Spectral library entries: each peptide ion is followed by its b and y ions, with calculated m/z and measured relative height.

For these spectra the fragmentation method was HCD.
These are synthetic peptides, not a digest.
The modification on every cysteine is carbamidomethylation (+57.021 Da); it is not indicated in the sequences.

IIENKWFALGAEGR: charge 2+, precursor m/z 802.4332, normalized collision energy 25
227.18[143] = b2
489.24[286] = y5
598.36[143] = b5
602.33[143] = y6
624.83[286] = y11²⁺
673.36[428] = y7
689.35[571] = y12²⁺
745.89[143] = y13²⁺
784.44[286] = b6
820.43[714] = y8
1006.51[1000] = y9

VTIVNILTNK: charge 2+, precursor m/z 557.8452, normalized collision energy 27
147.11[50] = y1
201.12[450] = b2
261.16[60] = y2
314.21[120] = b3
362.20[220] = y3
401.25[10] = y7²⁺
413.28[70] = b4
457.79[140] = y8²⁺
475.29[200] = y4
508.31[60] = y9²⁺
527.32[40] = b5
588.37[100] = y5
640.40[50] = b6
702.41[740] = y6
753.49[30] = b7
801.48[970] = y7
914.57[1000] = y8
1015.61[310] = y9

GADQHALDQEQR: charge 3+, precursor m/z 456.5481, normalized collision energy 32
129.07[670] = b2
175.12[320] = y1
244.09[220] = b3
255.11[20] = b5²⁺
280.64[20] = y4²⁺
290.63[30] = b6²⁺
303.18[810] = y2
338.16[20] = y5²⁺
404.68[30] = b8²⁺
432.22[610] = y3
498.75[780] = y8²⁺
509.21[100] = b5
560.28[830] = y4
562.78[50] = y9²⁺
580.25[210] = b6
620.29[560] = y10²⁺
655.81[30] = y11²⁺
675.31[910] = y5
693.33[120] = b7
788.39[710] = y6
808.36[150] = b8
859.43[1000] = y7
936.42[20] = b9
996.49[240] = y8

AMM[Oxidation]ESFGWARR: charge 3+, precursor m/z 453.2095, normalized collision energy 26
175.12[40] = y1
203.08[80] = b2
323.18[20] = y5²⁺
331.22[30] = y2
350.12[20] = b3
396.72[30] = y6²⁺
402.26[80] = y3
440.23[170] = y7²⁺
479.16[20] = b4
504.75[380] = y8²⁺
566.19[10] = b5
578.27[1000] = y9²⁺
588.34[100] = y4
643.79[840] = y10²⁺
645.36[100] = y5
792.43[40] = y6
879.46[40] = y7
1008.50[20] = y8

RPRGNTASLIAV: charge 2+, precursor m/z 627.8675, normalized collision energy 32
118.09[37] = y1
189.12[148] = y2
254.16[37] = b2
420.73[296] = b8²⁺
477.27[889] = b9²⁺
533.81[1000] = b10²⁺
569.33[667] = b11²⁺
953.53[185] = b9
1066.61[37] = b10
1098.63[37] = y11

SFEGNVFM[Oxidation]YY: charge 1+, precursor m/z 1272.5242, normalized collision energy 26
235.11[50] = b2
345.14[140] = y2
364.15[70] = b3
421.17[30] = b4
492.18[440] = y3
535.21[240] = b5
634.28[1000] = b6
639.25[800] = y4
738.32[140] = y5
781.35[480] = b7
852.36[60] = y6
909.38[180] = y7
928.39[680] = b8
1038.42[180] = y8
1091.45[570] = b9
1185.49[10] = y9

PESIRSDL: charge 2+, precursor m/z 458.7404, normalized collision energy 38
132.10[40] = y1
227.10[140] = b2
247.13[10] = y2
292.16[10] = b5²⁺
314.13[40] = b3
334.16[10] = y3
393.19[20] = b7²⁺
490.26[110] = y4
603.35[90] = y5
690.38[940] = y6
785.38[20] = b7
819.42[1000] = y7

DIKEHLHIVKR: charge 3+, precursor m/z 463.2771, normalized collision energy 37
175.12[850] = y1
229.12[50] = b2
258.19[30] = y4²⁺
303.21[200] = y2
312.16[20] = b5²⁺
326.72[440] = y5²⁺
357.21[20] = b3
383.26[110] = y6²⁺
402.28[690] = y3
437.23[40] = b7²⁺
451.79[540] = y7²⁺
486.26[50] = b4
515.37[880] = y4
516.31[280] = y8²⁺
580.36[720] = y9²⁺
623.31[90] = b5
636.90[20] = y10²⁺
652.43[1000] = y5
736.40[60] = b6
765.51[430] = y6
873.46[20] = b7
902.57[140] = y7
1031.61[70] = y8

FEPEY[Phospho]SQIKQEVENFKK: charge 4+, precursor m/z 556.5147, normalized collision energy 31
147.11[110] = y1
275.21[50] = y2
277.12[230] = b2
422.28[10] = y3
536.32[50] = y4
575.32[70] = y9²⁺
649.65[1000] = y15³⁺
665.36[90] = y5
739.40[20] = y12²⁺
764.43[40] = y6
860.92[60] = y13²⁺
893.47[50] = y7
925.44[20] = y14²⁺
1021.53[70] = y8
1149.63[10] = y9

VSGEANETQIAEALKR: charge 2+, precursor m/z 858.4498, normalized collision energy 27
175.12[370] = y1
187.11[110] = b2
244.13[60] = b3
303.21[200] = y2
373.17[160] = b4
416.30[140] = y3
444.21[160] = b5
487.34[310] = y4
558.25[80] = b6
616.38[310] = y5
636.85[210] = y11²⁺
672.37[520] = y12²⁺
687.29[170] = b7
687.41[870] = y6
736.89[110] = y13²⁺
765.40[760] = y14²⁺
788.34[70] = b8
808.92[790] = y15²⁺
916.40[110] = b9
928.56[520] = y8
1029.61[1000] = y9
1100.52[100] = b11
1158.65[490] = y10
1229.56[70] = b12
1272.69[630] = y11
1300.60[70] = b13
1343.73[330] = y12
1529.79[90] = y14

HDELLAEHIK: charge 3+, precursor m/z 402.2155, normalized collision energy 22
147.11[50] = y1
199.13[30] = y3²⁺
248.11[20] = b4²⁺
253.09[80] = b2
260.20[50] = y2
263.65[20] = y4²⁺
299.17[190] = y5²⁺
304.66[40] = b5²⁺
340.17[10] = b6²⁺
355.71[110] = y6²⁺
382.14[260] = b3
397.26[110] = y3
473.22[110] = b8²⁺
495.22[1000] = b4
526.30[220] = y4
529.77[30] = b9²⁺
534.29[20] = y9²⁺
597.34[740] = y5
608.30[200] = b5
679.34[30] = b6
710.42[80] = y6
808.38[20] = b7